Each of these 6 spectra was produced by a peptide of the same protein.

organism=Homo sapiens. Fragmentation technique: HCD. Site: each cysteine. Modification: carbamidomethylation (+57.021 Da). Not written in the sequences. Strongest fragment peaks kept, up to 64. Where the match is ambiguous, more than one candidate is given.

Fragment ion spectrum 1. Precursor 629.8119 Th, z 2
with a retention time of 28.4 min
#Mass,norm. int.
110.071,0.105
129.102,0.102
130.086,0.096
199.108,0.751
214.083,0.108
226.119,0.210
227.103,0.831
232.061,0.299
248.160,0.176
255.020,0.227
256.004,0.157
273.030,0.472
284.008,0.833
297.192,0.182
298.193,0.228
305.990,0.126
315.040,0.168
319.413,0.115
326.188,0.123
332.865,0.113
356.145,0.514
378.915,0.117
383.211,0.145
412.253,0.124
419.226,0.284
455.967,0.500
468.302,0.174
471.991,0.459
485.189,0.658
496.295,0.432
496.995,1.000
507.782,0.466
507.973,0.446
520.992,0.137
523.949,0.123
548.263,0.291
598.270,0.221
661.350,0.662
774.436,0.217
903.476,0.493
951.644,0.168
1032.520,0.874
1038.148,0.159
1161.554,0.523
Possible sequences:
  PEEEIIEGNTK (secure)
Peak annotations:
y9: 1032.52
b2: 227.10
a2: 199.11
y6: 661.35
b4: 485.19
y10: 1161.55
b3: 356.15
y8: 903.48
y5: 548.26
y4: 419.23
b5: 598.27
y7: 774.44
y2: 248.16
y1-H2O: 129.10
y1-NH3: 130.09

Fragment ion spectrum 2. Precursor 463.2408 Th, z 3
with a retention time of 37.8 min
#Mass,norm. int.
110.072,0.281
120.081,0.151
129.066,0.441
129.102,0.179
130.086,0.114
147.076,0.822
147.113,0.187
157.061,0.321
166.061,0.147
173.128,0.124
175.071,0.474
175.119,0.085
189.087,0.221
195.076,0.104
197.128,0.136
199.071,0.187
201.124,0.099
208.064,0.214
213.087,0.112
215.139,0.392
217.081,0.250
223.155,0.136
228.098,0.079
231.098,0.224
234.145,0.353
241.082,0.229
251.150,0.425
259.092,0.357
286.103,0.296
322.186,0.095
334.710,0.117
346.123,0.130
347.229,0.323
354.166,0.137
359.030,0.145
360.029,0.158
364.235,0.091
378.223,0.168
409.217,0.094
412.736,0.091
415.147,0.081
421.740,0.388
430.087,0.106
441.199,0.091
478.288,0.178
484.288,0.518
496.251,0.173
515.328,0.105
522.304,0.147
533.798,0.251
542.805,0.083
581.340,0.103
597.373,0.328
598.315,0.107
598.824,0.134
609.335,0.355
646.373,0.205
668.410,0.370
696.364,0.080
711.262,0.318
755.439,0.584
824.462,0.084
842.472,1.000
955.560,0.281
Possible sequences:
  SSEELSSALHLSK (secure)
Peak annotations:
y8: 842.47
a2: 147.08
y7: 755.44
y4: 484.29
b2: 175.07
LH internal: 251.15
y8++: 421.74
y6: 668.41
EE internal: 259.09
y2: 234.15
y5: 597.37
y3: 347.23
b2-H2O: 157.06
b3-H2O: 286.10
y9: 955.56
immonium H: 110.07
y10-H2O++: 533.80
SE internal: 217.08
EE-H2O internal: 241.08
EE-CO internal: 231.10
SE-CO internal: 189.09
SE-H2O internal: 199.07
y1: 147.11
y1-H2O: 129.10
y7++: 378.22
LH-CO internal: 223.16
SEE internal: 346.12
LS-CO internal: 173.13
y6++: 334.71
y1-NH3: 130.09
y11-H2O++: 598.32
LS internal: 201.12
ALH internal: 322.19
SALH internal: 409.22
y8-H2O++: 412.74
LHL internal: 364.24
y8-H2O: 824.46
y10++: 542.81
b4-H2O: 415.15

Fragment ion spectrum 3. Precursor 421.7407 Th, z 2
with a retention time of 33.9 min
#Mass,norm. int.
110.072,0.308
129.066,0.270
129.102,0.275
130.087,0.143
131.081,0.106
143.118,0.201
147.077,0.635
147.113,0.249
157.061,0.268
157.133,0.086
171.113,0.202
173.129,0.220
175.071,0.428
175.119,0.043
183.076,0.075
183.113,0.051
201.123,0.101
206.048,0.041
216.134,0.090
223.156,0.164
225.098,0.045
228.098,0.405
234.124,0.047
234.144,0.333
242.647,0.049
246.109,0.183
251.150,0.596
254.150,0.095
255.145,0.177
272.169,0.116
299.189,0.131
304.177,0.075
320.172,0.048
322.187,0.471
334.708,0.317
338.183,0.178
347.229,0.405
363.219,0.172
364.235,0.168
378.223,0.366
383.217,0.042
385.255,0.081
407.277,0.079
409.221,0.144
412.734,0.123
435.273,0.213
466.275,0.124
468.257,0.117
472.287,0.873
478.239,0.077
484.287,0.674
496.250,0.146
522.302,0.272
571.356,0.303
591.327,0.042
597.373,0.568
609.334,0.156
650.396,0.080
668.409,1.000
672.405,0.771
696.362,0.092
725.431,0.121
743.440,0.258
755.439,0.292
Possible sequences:
  SSALHLSK (secure)
Peak annotations:
y6: 668.41
y4: 484.29
a2: 147.08
LH internal: 251.15
y5: 597.37
ALH internal: 322.19
b2: 175.07
b3-H2O: 228.10
y3: 347.23
y7++: 378.22
y2: 234.14
y6++: 334.71
immonium H: 110.07
y7: 755.44
y1-H2O: 129.10
b2-H2O: 157.06
y1: 147.11
LS-CO internal: 173.13
ALHL internal: 435.27
b3: 246.11
HLS internal: 338.18
LHL internal: 364.24
LH-CO internal: 223.16
b6: 609.33
b5: 496.25
SALH internal: 409.22
y1-NH3: 130.09
y5++: 299.19
y4-H2O: 466.28
precursor-H2O++: 412.73
a5: 468.26
LS internal: 201.12
b7: 696.36
y2-H2O: 216.13
y6-H2O: 650.40
b5-H2O: 478.24
LS-H2O internal: 183.11
y4++: 242.65
HLS-H2O internal: 320.17
b6-H2O: 591.33

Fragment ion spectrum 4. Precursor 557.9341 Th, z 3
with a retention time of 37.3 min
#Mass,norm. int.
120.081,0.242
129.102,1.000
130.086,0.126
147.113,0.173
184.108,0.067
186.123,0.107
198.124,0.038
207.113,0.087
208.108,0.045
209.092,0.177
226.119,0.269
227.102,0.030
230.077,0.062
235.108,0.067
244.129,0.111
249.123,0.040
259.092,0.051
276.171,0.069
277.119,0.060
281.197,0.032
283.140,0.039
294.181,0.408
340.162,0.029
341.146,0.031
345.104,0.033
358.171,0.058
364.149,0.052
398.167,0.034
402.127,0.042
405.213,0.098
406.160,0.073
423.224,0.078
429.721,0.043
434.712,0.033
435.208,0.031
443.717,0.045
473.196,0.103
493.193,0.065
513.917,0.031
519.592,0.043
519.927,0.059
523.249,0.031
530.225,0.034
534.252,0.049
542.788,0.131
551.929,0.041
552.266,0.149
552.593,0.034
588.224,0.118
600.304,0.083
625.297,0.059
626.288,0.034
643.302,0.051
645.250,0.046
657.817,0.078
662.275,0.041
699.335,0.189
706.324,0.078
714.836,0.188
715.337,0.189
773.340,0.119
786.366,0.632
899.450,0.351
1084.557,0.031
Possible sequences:
  DKNDDGKLSFEEFK (secure)
Peak annotations:
y1-H2O: 129.10
y6: 786.37
y2: 294.18
y7: 899.45
b2-H2O: 226.12
immonium F: 120.08
y5: 699.34
y12++ M+1: 715.34
y12++: 714.84
y1: 147.11
y4: 552.27
y9++: 542.79
y1-NH3: 130.09
b7: 773.34
b5: 588.22
b2: 244.13
GK internal: 186.12
b4: 473.20
y3-H2O: 405.21
SF-CO internal: 207.11
y10++: 600.30
y11++: 657.82
y12-NH3++: 706.32
y3: 423.22
FEE internal: 406.16
y2-H2O: 276.17
SF internal: 235.11
SFEE internal: 493.19
ND internal: 230.08
FE internal: 277.12
y13+++ M+1: 519.93
b3: 358.17
SFE internal: 364.15
EE internal: 259.09
y4-H2O: 534.25
b6: 645.25
b8++: 443.72
y13+++: 519.59
NDDG internal: 402.13
precursor-H2O+++: 551.93
FE-CO internal: 249.12
NDD internal: 345.10
b8-H2O++: 434.71
b8-NH3++: 435.21
b3-NH3: 341.15
y9: 1084.56
b2-NH3: 227.10
b3-H2O: 340.16

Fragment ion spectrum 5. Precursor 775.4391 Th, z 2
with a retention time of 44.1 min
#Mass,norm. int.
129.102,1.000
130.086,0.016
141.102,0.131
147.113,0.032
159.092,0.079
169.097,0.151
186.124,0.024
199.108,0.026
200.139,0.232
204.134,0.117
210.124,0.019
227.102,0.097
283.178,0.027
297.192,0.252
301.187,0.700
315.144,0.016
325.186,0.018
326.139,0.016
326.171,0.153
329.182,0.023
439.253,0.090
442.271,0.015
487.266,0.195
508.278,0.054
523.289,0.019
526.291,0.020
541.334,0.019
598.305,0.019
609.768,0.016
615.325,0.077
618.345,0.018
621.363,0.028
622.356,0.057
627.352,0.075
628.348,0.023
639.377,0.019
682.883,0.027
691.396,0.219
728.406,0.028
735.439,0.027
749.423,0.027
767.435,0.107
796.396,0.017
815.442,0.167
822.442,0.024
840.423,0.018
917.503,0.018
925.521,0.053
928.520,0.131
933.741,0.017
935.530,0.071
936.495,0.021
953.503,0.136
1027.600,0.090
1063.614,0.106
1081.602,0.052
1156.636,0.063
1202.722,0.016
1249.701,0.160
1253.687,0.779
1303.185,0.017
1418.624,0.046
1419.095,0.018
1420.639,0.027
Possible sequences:
  PAKPEVLSIQWPGK (secure)
Peak annotations:
y1-H2O: 129.10
y11: 1253.69
y3: 301.19
b3: 297.19
AK internal: 200.14
y12++: 691.40
y4: 487.27
y7: 815.44
b11: 1249.70
PEV internal: 326.17
b2: 169.10
y8: 928.52
a2: 141.10
y2: 204.13
b10: 1063.61
PE internal: 227.10
PEVL internal: 439.25
y9: 1027.60
immonium W: 159.09
y5: 615.33
y11++: 627.35
y10: 1156.64
b6: 622.36
y1: 147.11
y6: 728.41
y3-H2O: 283.18
y12-NH3++: 682.88
b7: 735.44
PE-CO internal: 199.11
y2-H2O: 186.12
SIQ internal: 329.18
PEVLS internal: 526.29
b5: 523.29
y11-H2O++: 618.35
QW internal: 315.14
y1-NH3: 130.09

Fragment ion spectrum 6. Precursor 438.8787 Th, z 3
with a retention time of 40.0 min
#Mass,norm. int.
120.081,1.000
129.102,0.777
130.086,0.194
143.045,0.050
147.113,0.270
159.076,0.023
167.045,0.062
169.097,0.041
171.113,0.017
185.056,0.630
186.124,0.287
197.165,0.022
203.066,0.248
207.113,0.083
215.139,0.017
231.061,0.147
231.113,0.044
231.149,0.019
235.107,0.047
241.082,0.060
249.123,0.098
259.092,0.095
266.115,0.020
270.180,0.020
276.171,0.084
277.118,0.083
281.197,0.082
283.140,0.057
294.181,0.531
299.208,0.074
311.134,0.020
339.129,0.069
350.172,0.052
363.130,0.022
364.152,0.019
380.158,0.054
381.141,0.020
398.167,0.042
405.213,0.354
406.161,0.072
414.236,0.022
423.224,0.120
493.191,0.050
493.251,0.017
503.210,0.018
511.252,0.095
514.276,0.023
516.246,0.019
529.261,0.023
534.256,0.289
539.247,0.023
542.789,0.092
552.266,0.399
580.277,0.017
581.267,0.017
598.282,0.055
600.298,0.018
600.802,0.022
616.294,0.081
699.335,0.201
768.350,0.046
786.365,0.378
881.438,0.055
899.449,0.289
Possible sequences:
  DDGKLSFEEFK (secure)
Peak annotations:
immonium F: 120.08
y1-H2O: 129.10
y2: 294.18
y4: 552.27
y6: 786.37
y3-H2O: 405.21
y7: 899.45
y4-H2O: 534.26
GK internal: 186.12
y1: 147.11
a2: 203.07
y5: 699.34
y1-NH3: 130.09
b2: 231.06
y3: 423.22
FE-CO internal: 249.12
EE internal: 259.09
b5-H2O: 511.25
y9++: 542.79
y2-H2O: 276.17
FE internal: 277.12
SF-CO internal: 207.11
b6: 616.29
GKL internal: 299.21
FEE internal: 406.16
EE-H2O internal: 241.08
b6-H2O: 598.28
y7-H2O: 881.44
y5++: 350.17
SFEE internal: 493.19
SF internal: 235.11
y6-H2O: 768.35
b4-H2O: 398.17
y8++: 514.28
b5: 529.26
y10++ M+1: 600.80
DGKL internal: 414.24
SFE internal: 364.15
y10++: 600.30

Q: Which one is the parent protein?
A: N-terminal EF-hand calcium-binding protein 1 (NECAB1, Q8N987).

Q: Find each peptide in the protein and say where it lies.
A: SSEELSSALHLSK (14-26), SSALHLSK (19-26), DKNDDGKLSFEEFK (39-52), DDGKLSFEEFK (42-52), PAKPEVLSIQWPGK (168-181), PEEEIIEGNTK (238-248).

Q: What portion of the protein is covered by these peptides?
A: In residues: 52 of 351, or 15%.